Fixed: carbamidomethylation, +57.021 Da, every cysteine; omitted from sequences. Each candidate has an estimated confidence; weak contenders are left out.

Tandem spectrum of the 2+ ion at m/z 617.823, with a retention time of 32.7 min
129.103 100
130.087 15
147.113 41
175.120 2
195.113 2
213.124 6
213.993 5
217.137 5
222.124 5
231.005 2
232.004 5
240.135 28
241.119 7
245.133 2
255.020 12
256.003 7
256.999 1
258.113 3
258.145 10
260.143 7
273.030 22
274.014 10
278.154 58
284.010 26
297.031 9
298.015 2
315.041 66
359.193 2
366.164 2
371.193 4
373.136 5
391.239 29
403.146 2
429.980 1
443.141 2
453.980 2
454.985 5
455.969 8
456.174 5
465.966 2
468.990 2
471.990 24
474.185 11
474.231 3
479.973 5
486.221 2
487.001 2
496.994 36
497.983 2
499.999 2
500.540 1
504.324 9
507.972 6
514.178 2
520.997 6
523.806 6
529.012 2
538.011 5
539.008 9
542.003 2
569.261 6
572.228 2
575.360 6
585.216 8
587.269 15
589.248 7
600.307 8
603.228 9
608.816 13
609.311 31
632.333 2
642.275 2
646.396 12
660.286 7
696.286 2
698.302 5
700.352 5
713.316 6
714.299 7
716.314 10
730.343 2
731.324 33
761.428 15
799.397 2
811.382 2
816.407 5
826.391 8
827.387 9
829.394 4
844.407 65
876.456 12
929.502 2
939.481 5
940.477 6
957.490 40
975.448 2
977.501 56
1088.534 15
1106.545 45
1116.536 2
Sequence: KETDN(+0.98)AAIIMK
Match confidence: 99%
Other candidates: none
Modifications: deamidation on N5; Chemical formula: C52H91N13O19S; Theoretical neutral mass: 1233.6275 Da; Explained intensity: 63%; Bonds covered: 10 of 10; Protein match: Glia maturation factor gamma (GMFG, O60234); Location: 25-35; Protein's organism: Homo sapiens
Ions assigned: 147.11 y(1) | 278.15 y(2) | 391.24 y(3) | 504.32 y(4) | 575.36 y(5) | 646.40 y(6) | 761.43 y(7) | 876.46 y(8) | 977.50 y(9) | 1106.55 y(10) | 258.15 b(2) | 359.19 b(3) | 589.25 b(5) | 660.29 b(6) | 731.32 b(7) | 366.16 b(7)++ | 844.41 b(8) | 957.49 b(9) | 1088.53 b(10) | 129.10 y(1)-H2O | 130.09 y(1)-NH3 | 260.14 y(2)-H2O | 240.14 b(2)-H2O | 241.12 b(2)-NH3 | 642.28 b(6)-H2O | 713.32 b(7)-H2O | 714.30 b(7)-NH3 | 826.39 b(8)-H2O | 827.39 b(8)-NH3 | 939.48 b(9)-H2O | 816.41 a(8) | 929.50 a(9) | 608.82 prec-H2O++ | 609.31 prec-NH3++ | 217.14 int. IM-CO | 245.13 int. IM | 371.19 int. N(+0.98)AAI | 373.14 int. DN(+0.98)AA | 403.15 int. TDN(+0.98)A

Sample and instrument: The biological material was derived from Homo sapiens. The peptides come from proteins digested with trypsin. MS/MS fragmentation: HCD.